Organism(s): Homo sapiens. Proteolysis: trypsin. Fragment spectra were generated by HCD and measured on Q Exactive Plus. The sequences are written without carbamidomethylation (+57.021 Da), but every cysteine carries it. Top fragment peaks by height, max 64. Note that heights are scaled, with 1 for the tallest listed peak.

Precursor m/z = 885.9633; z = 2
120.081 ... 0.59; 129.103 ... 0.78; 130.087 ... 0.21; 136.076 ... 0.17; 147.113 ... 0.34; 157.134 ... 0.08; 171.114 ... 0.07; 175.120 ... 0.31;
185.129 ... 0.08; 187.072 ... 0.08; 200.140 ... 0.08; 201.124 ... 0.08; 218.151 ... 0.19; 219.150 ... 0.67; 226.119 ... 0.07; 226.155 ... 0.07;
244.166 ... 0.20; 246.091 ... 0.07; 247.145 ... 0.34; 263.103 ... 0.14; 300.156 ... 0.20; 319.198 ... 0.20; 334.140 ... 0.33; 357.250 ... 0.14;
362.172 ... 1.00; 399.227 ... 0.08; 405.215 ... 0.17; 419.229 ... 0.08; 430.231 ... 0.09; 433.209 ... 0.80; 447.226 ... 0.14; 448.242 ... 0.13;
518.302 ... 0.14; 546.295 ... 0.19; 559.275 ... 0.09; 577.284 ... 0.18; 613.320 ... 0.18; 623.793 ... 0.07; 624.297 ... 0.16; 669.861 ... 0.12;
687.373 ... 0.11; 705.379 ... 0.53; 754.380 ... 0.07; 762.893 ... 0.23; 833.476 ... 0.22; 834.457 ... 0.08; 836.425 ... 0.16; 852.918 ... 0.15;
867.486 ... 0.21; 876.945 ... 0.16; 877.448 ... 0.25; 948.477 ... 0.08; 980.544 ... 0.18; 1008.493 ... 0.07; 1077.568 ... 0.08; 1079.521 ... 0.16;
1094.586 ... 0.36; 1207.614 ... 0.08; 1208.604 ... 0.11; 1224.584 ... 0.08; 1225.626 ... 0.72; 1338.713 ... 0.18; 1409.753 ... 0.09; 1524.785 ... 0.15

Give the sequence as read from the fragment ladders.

The precursor at m/z 885.9633 with charge 2+ has a neutral mass of 1769.912 Da.

For the y series, read from the C-terminus and start from water plus a proton (19.018):
y1 147.113: +128.095 = K
y2 218.151: +71.038 = A
y3 319.198: +101.047 = T
y4 448.242: +129.044 = E
y5 577.284: +129.042 = E
y6 705.379: +128.095 = K
y7 833.476: +128.097 = K
y8 980.544: +147.068 = F
y9 1094.586: +114.042 = N
y10 1225.626: +131.040 = M
y11 1338.713: +113.087 = L/I
y12 1409.753: +71.040 = A
y13 1524.785: +115.032 = D
The whole peptide (MH+) lies 246.13 above the last y ion, matching a gap that may be F + V (this step gives no order)

b series from the N-terminal end, starting value H+ (1.007):
b2 247.145: +246.138 = a gap that may be F + V (this step gives no order)
b3 362.172: +115.027 = D
b4 433.209: +71.037 = A
b5 546.295: +113.086 = L/I

Sequence with mass gaps: <gap 246.138>DALMNFKKEETAK. Leu and Ile weigh the same, so both are written L.

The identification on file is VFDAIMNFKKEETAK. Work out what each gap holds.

- VF: calculated 246.137, observed 246.138
Peptide mass: 1769.902 Da (calculated).

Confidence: secure, 99%
Peaks accounted for: 147.113 is y1 | 218.151 is y2 | 319.198 is y3 | 448.242 is y4 | 577.284 is y5 | 705.379 is y6 | 833.476 is y7 | 980.544 is y8 | 1094.586 is y9 | 1225.626 is y10 | 613.320 is y10^2 | 1338.713 is y11 | 669.861 is y11^2 | 1409.753 is y12 | 1524.785 is y13 | 762.893 is y13^2 | 836.425 is y14^2 | 247.145 is b2 | 362.172 is b3 | 433.209 is b4 | 546.295 is b5 | 129.103 is y1-18 | 130.087 is y1-17 | 200.140 is y2-18 | 201.124 is y2-17 | 430.231 is y4-18 | 559.275 is y5-18 | 687.373 is y6-18 | 1077.568 is y9-17 | 1207.614 is y10-18 | 1208.604 is y10-17 | 754.380 is y13-17^2 | 219.150 is a2 | 405.215 is a4 | 518.302 is a5 | 877.448 is prec-17^2 | 157.134 is AI-28 internal | 185.129 is AI internal | 187.072 is DA internal | 246.091 is MN internal | 263.103 is FD internal | 300.156 is DAI internal | 334.140 is FDA internal | 447.226 is FDAI internal | 120.081 is imm F